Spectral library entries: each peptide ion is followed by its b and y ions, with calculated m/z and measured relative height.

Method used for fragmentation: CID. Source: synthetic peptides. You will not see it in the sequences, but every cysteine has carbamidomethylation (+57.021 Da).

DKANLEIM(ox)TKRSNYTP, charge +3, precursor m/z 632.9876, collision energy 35
217.12 [2] "y2"; 244.13 [3] "b2"; 315.17 [2] "b3"; 466.23 [2] "b8^2"
542.29 [4] "b5"; 557.27 [3] "y9^2"; 613.81 [11] "y10^2"; 658.85 [1] "b11^2"
671.34 [8] "b6"; 678.33 [4] "y11^2"; 702.37 [2] "b12^2"; 734.88 [6] "y12^2"
737.36 [2] "y6"; 759.39 [5] "b13^2"; 784.42 [7] "b7"; 791.90 [25] "y13^2"
827.42 [43] "y14^2"; 840.92 [21] "b14^2"; 865.45 [2] "y7"; 891.45 [100] "b15^2"
931.46 [1] "b8"

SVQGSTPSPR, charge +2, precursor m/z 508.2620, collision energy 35
175.12 [2] "y1"; 187.11 [9] "b2"; 272.17 [4] "y2"; 315.17 [12] "b3"
359.20 [3] "y3"; 372.19 [5] "b4"; 415.21 [100] "y8^2"; 456.26 [45] "y4"
459.22 [7] "b5"; 464.75 [4] "y9^2"; 557.30 [18] "y5"; 560.27 [13] "b6"
644.34 [8] "y6"; 657.32 [1] "b7"; 701.36 [34] "y7"; 744.35 [3] "b8"
829.42 [12] "y8"

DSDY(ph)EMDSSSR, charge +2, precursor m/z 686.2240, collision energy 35
262.15 [14] "y2"; 276.12 [2] "y5^2"; 318.09 [3] "b3"; 341.64 [4] "y6^2"
349.18 [26] "y3"; 436.22 [100] "y4"; 527.68 [4] "y8^2"; 551.24 [84] "y5"
561.12 [40] "b4"; 585.19 [54] "y9^2"; 628.71 [35] "y10^2"; 682.28 [4] "y6"
690.17 [3] "b5"; 811.33 [71] "y7"; 821.21 [28] "b6"; 936.23 [42] "b7"
1023.26 [21] "b8"; 1054.35 [38] "y8"; 1110.30 [9] "b9"; 1169.38 [15] "y9"
1197.33 [6] "b10"

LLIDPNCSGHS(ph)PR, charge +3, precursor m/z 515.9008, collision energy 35
175.12 [1] "y1"; 227.18 [21] "b2"; 272.17 [2] "y2"; 340.26 [3] "b3"
439.17 [1] "y3"; 440.66 [11] "y7^2"; 455.29 [7] "b4"; 497.68 [20] "y8^2"
546.21 [31] "y9^2"; 554.27 [5] "b10^2"; 603.72 [30] "y10^2"; 637.77 [1] "b11^2"
660.26 [100] "y11^2"; 716.81 [9] "y12^2"

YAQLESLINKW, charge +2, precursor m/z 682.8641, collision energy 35
205.10 [29] "y1"; 235.11 [5] "b2"; 333.19 [19] "y2"; 363.17 [25] "b3"
445.24 [2] "y7^2"; 447.24 [56] "y3"; 476.25 [15] "b4"; 501.78 [3] "y8^2"
560.32 [43] "y4"; 565.81 [53] "y9^2"; 580.82 [42] "b10^2"; 601.33 [2] "y10^2"
605.29 [33] "b5"; 673.40 [37] "y5"; 692.33 [6] "b6"; 760.44 [55] "y6"
805.41 [26] "b7"; 889.48 [44] "y7"; 918.49 [54] "b8"; 1002.56 [33] "y8"
1032.54 [25] "b9"; 1130.62 [9] "y9"; 1160.63 [100] "b10"; 1201.66 [3] "y10"

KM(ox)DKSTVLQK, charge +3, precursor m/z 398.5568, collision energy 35
147.11 [15] "y1"; 194.63 [5] "y3^2"; 275.17 [5] "y2"; 276.14 [5] "b2"
294.69 [10] "y5^2"; 303.65 [5] "b5^2"; 338.21 [10] "y6^2"; 354.17 [25] "b6^2"
388.26 [55] "y3"; 391.16 [25] "b3"; 459.77 [20] "y8^2"; 487.32 [40] "y4"
519.26 [35] "b4"; 524.28 [40] "b9^2"; 533.28 [100] "y9^2"; 588.37 [15] "y5"
675.40 [5] "y6"

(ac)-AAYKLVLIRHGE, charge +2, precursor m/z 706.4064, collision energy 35
342.14 [19] "y3"; 348.16 [11] "b3"; 401.25 [2] "b7^2"; 412.24 [1] "y7^2"
457.79 [2] "b8^2"; 468.78 [5] "y8^2"; 476.25 [11] "b4"; 498.24 [65] "y4"
532.83 [30] "y9^2"; 535.84 [3] "b9^2"; 589.33 [43] "b5"; 604.37 [51] "b10^2"
611.33 [65] "y5"; 614.36 [25] "y10^2"; 632.88 [25] "b11^2"; 649.88 [18] "y11^2"
688.40 [53] "b6"; 724.41 [79] "y6"; 801.49 [20] "b7"; 823.48 [100] "y7"
914.57 [8] "b8"; 936.56 [94] "y8"; 1064.66 [18] "y9"; 1070.67 [32] "b9"
1207.73 [1] "b10"

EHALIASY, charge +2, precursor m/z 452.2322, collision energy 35
182.08 [68] "y1"; 267.11 [2] "b2"; 269.11 [78] "y2"; 338.15 [4] "b3"
340.15 [39] "y3"; 361.70 [16] "b7^2"; 564.31 [53] "b5"; 635.35 [80] "b6"
637.36 [2] "y6"; 722.38 [100] "b7"

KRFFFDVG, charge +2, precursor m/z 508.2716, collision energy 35
175.11 [7] "y2"; 285.20 [3] "b2"; 290.13 [1] "y3"; 363.71 [3] "b5^2"
421.22 [100] "b6^2"; 432.27 [1] "b3"; 437.20 [1] "y4"; 470.76 [93] "b7^2"
579.34 [5] "b4"; 726.41 [11] "b5"; 841.44 [23] "b6"; 887.44 [2] "y7"

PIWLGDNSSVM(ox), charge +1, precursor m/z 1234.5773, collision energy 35
397.22 [6] "b3"; 510.31 [11] "b4"; 553.23 [3] "y5"; 567.33 [4] "b5"
668.26 [4] "y6"; 682.36 [49] "b6"; 725.28 [25] "y7"; 796.40 [24] "b7"
838.36 [38] "y8"; 883.43 [33] "b8"; 970.46 [21] "b9"; 1024.44 [100] "y9"
1069.53 [79] "b10"